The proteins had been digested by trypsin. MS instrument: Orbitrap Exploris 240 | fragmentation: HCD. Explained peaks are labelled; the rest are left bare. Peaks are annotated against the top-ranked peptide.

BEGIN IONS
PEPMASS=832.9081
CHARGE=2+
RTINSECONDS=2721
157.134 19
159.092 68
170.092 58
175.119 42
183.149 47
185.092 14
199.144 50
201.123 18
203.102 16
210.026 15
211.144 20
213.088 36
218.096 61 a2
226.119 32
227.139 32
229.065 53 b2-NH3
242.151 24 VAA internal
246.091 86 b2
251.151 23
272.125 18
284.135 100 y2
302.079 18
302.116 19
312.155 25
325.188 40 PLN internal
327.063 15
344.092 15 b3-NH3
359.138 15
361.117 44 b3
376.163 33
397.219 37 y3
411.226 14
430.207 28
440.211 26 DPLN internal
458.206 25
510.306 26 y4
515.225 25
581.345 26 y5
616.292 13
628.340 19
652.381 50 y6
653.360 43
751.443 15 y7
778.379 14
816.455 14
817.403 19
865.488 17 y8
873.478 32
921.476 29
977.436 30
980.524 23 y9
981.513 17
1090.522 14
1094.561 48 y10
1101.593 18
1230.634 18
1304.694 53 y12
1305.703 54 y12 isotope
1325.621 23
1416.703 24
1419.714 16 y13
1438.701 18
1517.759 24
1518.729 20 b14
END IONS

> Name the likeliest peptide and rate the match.
NMDPLNDNVAALLHQ (0.99)

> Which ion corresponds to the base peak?
At m/z 284.135 the ion is y2, which denotes the last 2 residues (HQ), charge 1+.

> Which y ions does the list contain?
y2, y3, y4, y5, y6, y7, y8, y9, y10, y12 and y13.

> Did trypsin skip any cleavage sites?
No missed sites.